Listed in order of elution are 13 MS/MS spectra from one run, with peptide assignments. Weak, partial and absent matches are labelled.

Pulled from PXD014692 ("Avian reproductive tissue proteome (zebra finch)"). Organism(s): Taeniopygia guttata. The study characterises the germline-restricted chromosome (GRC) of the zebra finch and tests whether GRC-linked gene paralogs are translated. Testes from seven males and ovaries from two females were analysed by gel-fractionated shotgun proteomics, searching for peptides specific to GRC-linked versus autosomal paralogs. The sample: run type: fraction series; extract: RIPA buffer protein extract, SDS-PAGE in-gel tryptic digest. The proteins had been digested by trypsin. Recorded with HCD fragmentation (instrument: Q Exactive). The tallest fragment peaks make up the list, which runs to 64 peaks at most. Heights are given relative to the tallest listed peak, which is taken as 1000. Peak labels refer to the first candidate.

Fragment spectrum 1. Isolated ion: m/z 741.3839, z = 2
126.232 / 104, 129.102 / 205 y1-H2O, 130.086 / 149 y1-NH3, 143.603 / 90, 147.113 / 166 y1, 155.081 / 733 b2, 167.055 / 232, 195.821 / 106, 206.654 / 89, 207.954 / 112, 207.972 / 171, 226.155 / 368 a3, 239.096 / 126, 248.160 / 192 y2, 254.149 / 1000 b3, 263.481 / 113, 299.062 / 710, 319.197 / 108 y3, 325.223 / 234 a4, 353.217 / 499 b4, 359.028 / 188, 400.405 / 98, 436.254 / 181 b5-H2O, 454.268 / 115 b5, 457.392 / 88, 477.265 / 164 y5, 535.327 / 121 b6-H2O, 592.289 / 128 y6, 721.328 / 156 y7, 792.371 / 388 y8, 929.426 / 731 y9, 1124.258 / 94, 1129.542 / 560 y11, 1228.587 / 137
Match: PGVVTVHAEDGTATK (confidence 99%)
Molecular formula: C63H104N18O23
Error: +0.7 ppm
Bond coverage: 12 of 14
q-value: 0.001

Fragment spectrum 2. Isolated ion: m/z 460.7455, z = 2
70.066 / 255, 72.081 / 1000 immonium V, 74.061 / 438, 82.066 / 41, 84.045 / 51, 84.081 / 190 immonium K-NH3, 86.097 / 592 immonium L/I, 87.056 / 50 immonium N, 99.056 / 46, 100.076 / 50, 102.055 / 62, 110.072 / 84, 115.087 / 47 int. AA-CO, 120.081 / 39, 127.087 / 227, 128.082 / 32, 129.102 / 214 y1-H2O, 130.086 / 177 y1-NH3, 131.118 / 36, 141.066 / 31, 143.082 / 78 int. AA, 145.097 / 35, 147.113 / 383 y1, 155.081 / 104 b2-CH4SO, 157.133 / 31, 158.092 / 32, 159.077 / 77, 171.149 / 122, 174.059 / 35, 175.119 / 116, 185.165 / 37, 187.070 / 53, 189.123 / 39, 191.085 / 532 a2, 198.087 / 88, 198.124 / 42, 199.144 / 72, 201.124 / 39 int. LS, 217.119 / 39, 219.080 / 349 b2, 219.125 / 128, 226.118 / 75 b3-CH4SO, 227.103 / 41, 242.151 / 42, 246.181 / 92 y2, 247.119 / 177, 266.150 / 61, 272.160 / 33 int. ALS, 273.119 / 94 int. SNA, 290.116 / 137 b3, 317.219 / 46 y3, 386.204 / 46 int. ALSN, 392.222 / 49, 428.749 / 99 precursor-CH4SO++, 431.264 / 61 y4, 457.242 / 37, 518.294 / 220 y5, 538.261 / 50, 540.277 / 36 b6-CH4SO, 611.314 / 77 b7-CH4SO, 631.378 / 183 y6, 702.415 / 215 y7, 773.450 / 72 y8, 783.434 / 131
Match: M[Oxidation]AALSNAVK (confidence 99%)
Molecular formula: C38H69N11O13S
Error: -3.5 ppm
Bond coverage: 8 of 8
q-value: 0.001
From protein: Hemoglobin alpha, subunit D (HBAD, A0A674HCY7)

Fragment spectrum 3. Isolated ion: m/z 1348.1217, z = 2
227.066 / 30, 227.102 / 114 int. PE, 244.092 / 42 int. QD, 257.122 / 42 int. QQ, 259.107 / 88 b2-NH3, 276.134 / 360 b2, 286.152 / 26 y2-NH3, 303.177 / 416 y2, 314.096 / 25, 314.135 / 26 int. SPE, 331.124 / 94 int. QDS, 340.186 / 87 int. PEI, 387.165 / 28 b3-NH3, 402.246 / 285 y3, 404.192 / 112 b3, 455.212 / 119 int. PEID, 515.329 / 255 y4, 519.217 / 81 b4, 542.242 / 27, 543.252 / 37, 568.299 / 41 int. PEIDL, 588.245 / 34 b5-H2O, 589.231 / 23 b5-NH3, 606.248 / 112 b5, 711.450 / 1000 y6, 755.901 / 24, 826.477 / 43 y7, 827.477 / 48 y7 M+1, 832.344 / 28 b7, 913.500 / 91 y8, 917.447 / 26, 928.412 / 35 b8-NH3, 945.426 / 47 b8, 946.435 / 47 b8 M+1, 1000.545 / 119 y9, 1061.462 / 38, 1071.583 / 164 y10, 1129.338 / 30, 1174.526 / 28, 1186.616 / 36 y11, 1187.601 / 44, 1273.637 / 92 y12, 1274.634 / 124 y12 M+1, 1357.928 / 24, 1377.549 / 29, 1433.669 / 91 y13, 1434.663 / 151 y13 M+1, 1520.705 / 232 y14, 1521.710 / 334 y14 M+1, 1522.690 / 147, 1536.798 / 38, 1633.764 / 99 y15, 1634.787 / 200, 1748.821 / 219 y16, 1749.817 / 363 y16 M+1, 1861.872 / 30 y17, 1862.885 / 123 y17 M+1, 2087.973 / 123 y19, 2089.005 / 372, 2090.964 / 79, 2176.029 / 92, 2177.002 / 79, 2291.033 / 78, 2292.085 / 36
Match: FQQDSPEIDLSC[Carbamidomethyl]SDASSDPVLVQR isolated at M+2 (confidence 99%)
Molecular formula: C112H177N31O44S
Bond coverage: 19 of 23
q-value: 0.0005
From protein: CTHL2 protein (CAMP, A0A674GXT6)

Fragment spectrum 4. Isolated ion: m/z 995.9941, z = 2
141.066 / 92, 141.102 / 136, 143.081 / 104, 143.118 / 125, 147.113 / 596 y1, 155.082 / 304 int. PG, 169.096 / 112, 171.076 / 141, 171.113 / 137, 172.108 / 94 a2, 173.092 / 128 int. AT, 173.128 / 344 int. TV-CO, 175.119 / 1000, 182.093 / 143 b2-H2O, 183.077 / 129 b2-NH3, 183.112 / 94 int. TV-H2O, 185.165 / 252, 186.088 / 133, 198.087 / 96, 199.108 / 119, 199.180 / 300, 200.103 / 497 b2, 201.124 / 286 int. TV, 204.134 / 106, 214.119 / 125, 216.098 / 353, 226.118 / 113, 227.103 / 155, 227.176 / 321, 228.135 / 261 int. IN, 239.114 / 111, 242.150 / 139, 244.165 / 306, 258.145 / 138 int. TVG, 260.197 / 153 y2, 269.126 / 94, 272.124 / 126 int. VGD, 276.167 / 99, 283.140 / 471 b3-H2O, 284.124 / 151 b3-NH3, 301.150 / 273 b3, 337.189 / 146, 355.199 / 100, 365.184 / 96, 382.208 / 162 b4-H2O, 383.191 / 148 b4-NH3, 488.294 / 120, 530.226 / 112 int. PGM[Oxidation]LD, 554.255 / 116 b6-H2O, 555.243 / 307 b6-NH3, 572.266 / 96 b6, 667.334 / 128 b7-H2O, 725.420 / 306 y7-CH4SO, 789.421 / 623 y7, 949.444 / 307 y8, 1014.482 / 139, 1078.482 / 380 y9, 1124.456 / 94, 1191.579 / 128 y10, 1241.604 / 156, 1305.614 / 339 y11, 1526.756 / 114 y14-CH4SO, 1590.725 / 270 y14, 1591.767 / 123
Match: QATVGDINIEC[Carbamidomethyl]PGM[Oxidation]LDLK isolated at M+1 (confidence 70%); alternatively QATVGDINIEC[Carbamidomethyl]P[Oxidation]GMLDLK isolated at M+1 (confidence 25%)

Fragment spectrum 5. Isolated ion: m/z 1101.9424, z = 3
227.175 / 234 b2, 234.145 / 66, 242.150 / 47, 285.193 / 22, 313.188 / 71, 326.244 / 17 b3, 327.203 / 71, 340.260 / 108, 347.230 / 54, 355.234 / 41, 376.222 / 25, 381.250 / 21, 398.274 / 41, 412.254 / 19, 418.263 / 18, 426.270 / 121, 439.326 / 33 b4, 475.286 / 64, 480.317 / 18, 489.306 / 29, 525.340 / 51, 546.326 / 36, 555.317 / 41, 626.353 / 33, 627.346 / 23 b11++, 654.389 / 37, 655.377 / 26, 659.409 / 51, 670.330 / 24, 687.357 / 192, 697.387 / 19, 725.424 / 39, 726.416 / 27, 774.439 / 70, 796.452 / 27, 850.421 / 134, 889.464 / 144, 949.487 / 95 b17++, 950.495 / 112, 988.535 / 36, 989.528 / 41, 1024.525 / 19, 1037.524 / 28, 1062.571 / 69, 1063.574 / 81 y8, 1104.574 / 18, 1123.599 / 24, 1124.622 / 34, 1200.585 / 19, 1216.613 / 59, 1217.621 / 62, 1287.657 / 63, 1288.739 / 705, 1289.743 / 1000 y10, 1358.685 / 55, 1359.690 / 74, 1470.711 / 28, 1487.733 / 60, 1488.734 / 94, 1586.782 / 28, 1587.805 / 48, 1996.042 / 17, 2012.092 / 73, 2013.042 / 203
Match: ILVLISHSQDFLNGVC[Carbamidomethyl]TNIIHMHNRKLK isolated at M+3 (confidence 40%)

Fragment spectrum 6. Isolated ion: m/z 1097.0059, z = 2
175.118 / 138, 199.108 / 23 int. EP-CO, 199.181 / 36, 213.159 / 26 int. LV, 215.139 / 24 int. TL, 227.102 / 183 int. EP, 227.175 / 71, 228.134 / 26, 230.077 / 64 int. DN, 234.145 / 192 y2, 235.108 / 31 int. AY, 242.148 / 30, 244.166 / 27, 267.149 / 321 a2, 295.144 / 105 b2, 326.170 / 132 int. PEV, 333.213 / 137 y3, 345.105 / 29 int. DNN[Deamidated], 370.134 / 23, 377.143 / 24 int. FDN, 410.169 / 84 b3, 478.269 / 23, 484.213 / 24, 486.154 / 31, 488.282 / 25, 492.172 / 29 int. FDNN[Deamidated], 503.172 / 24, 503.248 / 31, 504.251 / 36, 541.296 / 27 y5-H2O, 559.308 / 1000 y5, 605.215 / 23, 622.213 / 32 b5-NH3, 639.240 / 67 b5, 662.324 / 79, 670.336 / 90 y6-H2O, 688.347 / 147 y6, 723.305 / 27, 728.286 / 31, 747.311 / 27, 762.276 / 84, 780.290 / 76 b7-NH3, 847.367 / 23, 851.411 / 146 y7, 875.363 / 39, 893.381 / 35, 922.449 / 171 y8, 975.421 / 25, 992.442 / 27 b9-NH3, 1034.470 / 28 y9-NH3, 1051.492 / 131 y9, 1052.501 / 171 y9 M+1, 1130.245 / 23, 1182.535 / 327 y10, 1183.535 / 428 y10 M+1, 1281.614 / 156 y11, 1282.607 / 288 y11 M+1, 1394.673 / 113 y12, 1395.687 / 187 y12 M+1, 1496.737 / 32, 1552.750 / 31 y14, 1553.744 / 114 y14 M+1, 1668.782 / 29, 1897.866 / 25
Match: FFDNN[Deamidated]GTLVMEAYEPEVSK isolated at M+2 (confidence 85%); alternatively FFDN[Deamidated]NGTLVMEAYEPEVSK isolated at M+2 (confidence 5%)
Molecular formula: C98H143N21O34S
Bond coverage: 13 of 18
From protein: Signal peptidase complex subunit 2 (A0A674GBN7)

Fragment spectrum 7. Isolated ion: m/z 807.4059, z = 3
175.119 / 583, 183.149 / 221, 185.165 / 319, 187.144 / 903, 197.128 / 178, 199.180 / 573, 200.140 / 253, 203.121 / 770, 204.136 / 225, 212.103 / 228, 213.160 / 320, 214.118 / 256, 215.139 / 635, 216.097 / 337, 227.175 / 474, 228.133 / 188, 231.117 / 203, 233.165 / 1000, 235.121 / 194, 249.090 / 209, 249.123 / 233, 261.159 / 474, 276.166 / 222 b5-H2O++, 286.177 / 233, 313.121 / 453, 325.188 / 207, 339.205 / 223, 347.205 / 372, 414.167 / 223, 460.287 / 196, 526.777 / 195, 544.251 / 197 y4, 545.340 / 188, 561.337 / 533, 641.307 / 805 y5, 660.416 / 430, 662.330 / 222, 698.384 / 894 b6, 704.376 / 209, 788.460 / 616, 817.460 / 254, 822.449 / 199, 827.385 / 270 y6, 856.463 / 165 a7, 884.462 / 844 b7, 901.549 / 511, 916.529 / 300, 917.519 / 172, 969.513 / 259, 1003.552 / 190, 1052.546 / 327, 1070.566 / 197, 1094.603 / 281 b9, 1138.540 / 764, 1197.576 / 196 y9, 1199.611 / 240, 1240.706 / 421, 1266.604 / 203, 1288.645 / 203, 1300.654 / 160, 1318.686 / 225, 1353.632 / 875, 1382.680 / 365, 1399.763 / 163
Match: RAEVLEWPLQ[Deamidated]EQLWPHMEK (confidence 55%); alternatively RAEVLEWPLQEQLWPHMEK isolated at M+1 (confidence 25%)

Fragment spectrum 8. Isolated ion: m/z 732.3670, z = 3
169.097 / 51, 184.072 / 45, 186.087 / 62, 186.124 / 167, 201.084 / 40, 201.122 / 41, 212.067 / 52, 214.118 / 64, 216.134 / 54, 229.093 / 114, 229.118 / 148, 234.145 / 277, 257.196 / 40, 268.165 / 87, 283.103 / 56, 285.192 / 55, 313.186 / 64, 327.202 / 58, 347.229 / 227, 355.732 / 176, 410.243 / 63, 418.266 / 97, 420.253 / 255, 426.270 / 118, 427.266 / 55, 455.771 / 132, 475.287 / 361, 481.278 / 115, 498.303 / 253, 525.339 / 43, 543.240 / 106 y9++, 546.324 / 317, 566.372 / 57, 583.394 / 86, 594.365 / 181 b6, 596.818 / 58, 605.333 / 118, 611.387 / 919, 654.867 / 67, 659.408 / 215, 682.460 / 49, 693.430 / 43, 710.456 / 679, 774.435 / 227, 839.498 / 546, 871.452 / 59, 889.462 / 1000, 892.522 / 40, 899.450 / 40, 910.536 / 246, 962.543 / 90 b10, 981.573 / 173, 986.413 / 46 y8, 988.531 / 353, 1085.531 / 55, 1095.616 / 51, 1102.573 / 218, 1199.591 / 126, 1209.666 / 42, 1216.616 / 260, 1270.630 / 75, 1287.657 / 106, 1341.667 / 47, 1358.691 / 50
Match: RGPLGIPEAAFVEDVDSFM[Oxidation]K isolated at M+1 (confidence 45%)

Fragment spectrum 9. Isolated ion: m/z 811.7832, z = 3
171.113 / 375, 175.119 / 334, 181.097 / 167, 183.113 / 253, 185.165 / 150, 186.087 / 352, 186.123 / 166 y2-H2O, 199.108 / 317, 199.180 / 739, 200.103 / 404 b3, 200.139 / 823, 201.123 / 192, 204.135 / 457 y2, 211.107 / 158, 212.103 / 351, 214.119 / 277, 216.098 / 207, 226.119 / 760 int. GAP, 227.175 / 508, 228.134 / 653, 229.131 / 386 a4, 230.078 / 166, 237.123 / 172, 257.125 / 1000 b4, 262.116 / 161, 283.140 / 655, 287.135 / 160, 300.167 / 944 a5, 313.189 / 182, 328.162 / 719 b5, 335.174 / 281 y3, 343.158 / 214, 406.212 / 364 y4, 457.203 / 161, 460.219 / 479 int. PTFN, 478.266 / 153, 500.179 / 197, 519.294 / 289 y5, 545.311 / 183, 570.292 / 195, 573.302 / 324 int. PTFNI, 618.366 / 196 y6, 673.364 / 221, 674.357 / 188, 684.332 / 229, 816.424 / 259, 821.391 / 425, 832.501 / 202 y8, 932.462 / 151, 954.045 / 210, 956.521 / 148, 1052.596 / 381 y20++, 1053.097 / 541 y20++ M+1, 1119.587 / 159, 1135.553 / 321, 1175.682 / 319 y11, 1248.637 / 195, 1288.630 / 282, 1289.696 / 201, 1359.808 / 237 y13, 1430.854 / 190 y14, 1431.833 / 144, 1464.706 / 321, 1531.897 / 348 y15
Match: GAAGAPTFNITAAITNKTIVLAMGK isolated at M+2 (confidence 55%); alternatively GAAGAPTFN[Deamidated]ITAAITNKTIVLAMGK isolated at M+1 (confidence 40%)
From protein: Profilin (PFN1, A0A674GL26)

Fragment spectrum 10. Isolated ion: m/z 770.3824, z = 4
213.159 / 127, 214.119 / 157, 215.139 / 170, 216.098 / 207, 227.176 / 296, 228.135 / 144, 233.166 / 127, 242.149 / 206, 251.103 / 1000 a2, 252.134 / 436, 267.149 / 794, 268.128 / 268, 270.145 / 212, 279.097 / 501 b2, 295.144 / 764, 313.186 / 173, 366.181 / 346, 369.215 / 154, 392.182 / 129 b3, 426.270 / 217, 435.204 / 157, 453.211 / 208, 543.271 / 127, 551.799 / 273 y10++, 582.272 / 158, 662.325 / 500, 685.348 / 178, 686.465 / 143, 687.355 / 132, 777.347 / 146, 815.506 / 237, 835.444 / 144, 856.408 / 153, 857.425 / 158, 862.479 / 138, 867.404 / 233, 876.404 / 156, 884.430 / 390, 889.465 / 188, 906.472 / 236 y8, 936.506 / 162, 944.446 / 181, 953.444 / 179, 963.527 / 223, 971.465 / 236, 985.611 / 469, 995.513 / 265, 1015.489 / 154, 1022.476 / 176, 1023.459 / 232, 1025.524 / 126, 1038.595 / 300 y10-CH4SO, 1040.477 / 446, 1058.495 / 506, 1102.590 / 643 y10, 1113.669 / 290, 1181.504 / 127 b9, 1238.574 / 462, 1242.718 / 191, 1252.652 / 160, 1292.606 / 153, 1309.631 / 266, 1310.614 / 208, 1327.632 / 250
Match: DYLMSTHFWGPVANWGLPVAAINDM[Oxidation]KK isolated at M+1 (confidence 55%)

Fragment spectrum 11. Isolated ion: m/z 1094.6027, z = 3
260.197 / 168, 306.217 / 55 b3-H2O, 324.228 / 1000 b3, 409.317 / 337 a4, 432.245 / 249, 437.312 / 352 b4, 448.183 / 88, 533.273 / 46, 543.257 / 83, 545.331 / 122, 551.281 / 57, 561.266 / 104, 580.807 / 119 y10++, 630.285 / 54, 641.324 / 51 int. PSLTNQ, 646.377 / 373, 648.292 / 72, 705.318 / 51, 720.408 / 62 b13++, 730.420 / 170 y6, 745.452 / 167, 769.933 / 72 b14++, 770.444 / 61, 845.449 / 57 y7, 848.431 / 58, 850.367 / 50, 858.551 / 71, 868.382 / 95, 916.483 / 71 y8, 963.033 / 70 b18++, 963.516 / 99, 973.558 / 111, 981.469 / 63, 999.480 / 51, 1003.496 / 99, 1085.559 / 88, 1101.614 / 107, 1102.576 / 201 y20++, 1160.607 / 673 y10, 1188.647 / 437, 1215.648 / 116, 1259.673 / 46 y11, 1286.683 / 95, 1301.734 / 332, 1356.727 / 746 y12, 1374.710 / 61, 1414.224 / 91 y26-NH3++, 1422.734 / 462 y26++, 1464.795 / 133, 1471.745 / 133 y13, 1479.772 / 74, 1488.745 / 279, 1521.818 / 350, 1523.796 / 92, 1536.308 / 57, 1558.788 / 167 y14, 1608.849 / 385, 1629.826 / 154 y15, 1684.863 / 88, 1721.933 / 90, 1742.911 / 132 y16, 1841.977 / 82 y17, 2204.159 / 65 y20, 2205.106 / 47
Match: LPLLPSLTNQPHQVLASDPVPFADLQQVSR isolated at M+1 (confidence 90%)
Molecular formula: C148H238N40O44
Bond coverage: 14 of 29
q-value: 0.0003
From protein: Ragulator complex protein LAMTOR1 (LAMTOR1, A0A674HB13)

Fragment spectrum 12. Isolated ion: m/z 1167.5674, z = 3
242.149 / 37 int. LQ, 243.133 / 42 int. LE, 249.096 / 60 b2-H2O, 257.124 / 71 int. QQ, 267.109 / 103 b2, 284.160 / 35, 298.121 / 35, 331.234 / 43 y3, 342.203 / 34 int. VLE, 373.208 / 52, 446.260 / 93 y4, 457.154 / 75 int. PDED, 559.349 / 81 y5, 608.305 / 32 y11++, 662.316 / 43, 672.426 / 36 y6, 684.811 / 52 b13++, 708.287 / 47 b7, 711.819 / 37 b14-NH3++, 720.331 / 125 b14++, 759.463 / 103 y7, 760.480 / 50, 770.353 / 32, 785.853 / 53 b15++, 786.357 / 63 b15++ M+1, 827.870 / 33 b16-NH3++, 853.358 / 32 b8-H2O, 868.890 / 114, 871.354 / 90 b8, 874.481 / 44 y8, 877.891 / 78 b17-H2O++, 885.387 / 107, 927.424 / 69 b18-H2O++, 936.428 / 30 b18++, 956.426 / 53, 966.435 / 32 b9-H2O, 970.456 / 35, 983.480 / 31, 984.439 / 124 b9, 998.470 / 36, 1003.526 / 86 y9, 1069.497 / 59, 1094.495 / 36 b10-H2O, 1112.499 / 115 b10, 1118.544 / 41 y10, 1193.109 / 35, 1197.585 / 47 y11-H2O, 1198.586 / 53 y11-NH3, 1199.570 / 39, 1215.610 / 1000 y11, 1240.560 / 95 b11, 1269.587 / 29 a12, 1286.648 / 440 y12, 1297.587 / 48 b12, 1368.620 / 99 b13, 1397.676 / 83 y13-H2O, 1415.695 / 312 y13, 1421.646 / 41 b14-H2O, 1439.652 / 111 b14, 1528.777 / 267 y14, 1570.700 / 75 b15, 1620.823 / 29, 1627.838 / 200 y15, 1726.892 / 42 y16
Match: EHPDTGAYLQQGAAMTTVVLEAPDEDSLLDLAK isolated at M+2 (confidence 99%)
Molecular formula: C151H240N38O55S
Bond coverage: 24 of 32
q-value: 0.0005
From protein: peptidyl-tRNA hydrolase (PTRHD1, H0ZY10)

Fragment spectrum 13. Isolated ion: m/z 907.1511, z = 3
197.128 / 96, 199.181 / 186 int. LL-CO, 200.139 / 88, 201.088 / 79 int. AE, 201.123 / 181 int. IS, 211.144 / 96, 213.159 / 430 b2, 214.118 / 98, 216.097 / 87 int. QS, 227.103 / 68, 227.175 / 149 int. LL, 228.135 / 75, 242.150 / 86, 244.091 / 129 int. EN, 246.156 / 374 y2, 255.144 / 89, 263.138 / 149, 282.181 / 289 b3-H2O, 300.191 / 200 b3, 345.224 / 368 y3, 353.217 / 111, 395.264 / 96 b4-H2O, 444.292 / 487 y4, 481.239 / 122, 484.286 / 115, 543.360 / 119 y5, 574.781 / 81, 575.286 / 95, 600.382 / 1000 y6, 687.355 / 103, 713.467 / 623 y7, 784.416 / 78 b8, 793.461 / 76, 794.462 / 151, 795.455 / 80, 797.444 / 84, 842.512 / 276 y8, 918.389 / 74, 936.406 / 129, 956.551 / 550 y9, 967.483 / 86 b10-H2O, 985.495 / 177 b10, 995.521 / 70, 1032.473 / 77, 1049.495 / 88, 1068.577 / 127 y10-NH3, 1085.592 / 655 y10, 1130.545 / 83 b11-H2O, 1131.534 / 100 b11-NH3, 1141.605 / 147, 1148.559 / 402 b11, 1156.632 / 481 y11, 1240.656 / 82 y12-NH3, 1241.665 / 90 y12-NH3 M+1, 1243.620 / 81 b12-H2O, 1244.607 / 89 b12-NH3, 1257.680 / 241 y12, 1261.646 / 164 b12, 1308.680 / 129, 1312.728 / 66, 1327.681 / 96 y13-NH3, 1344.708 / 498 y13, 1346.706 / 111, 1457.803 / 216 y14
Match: VISLGDAQSNYLLSTAENELGVVVAR isolated at M+1 (confidence 99%)
Molecular formula: C118H196N32O41
Bond coverage: 18 of 25
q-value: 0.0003
From protein: Exosome component 1 (EXOSC1, A0A674G9M6)